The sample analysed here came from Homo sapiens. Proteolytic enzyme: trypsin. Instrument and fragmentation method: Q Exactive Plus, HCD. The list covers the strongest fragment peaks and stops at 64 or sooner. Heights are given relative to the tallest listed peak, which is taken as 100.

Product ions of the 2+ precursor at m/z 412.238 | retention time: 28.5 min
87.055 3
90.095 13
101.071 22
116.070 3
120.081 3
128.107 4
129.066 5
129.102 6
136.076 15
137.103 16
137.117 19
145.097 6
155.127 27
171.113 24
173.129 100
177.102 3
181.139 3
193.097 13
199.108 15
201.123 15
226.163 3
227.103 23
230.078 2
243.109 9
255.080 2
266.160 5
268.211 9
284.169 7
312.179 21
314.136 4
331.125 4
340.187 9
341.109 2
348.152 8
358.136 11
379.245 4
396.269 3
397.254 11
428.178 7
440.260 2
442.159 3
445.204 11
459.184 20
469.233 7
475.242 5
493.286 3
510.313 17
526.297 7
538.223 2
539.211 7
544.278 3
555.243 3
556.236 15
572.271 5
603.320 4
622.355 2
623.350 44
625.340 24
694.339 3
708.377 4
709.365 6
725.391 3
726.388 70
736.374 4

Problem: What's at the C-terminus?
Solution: It is lysine (K).

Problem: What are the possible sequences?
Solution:
1. TVPEIEK(+8): high

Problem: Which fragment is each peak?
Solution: 173.129 a2; 623.350 y5; 155.127 y1; 312.179 y5++; 137.117 y1-H2O; 201.123 b2; 397.254 y3; 340.187 internal PEI; 469.233 internal PEIE; 284.169 y2; 526.297 y4; 266.160 y2-H2O; 379.245 y3-H2O